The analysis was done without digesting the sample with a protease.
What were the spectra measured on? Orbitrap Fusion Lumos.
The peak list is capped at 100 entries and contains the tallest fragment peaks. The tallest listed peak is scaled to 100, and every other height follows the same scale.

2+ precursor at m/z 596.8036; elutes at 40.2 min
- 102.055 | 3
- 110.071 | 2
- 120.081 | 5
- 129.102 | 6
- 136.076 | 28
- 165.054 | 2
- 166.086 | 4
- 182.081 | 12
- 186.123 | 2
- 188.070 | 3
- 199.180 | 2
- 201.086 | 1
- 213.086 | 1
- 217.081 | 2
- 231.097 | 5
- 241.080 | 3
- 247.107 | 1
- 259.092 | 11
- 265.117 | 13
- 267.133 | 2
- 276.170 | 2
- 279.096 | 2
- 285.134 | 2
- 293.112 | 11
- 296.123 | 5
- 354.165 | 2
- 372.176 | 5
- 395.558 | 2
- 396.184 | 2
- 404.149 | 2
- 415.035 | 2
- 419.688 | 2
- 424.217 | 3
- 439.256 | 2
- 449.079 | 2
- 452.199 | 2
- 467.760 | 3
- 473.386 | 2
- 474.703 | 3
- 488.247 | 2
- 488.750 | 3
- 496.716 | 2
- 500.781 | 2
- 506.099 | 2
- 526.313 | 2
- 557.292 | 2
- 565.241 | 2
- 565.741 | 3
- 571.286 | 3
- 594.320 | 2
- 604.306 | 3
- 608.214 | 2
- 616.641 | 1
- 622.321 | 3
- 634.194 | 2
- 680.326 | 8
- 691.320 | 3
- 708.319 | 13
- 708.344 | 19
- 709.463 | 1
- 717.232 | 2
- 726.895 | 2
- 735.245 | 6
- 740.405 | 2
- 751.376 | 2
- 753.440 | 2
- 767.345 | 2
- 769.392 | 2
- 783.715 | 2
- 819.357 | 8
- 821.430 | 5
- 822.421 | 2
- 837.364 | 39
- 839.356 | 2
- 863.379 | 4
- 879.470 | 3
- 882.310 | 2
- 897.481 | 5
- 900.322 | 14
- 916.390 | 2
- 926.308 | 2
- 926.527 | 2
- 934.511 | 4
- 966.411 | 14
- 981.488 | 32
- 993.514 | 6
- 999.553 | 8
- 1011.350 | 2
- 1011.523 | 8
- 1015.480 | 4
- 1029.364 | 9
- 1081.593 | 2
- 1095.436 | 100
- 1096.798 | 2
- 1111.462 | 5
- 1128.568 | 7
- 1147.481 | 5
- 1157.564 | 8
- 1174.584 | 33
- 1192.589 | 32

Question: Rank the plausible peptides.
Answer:
1) EEIIHFKNY - 0.99

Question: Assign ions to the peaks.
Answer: 1192.589 precursor, 136.076 imm(Y), 708.344 y5, 182.081 y1, 259.092 b2, 1011.523 b8, 993.514 b8-H2O, 821.430 y6, 120.081 imm(F), 897.481 b7, 231.097 a2, 372.176 b3, 296.123 y2, 934.511 y7, 879.470 b7-H2O, 622.321 b5, 424.217 y3, 571.286 y4, 241.080 b2-H2O, 604.306 b5-H2O, 467.760 y7(2+), 691.320 y5-NH3, 102.055 a1, 279.096 y2-NH3, 354.165 b3-H2O, 769.392 b6, 110.071 imm(H), 526.313 internal-IHFK, 751.376 b6-H2O, 594.320 a5

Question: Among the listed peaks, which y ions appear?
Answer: y1, y2, y3, y4, y5, y6 and y7.

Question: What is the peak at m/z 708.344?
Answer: m/z: 708.344 | Ion: y5 | Description: the last 5 residues (HFKNY), charge 1+

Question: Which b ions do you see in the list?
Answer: b2, b3, b5, b6, b7 and b8.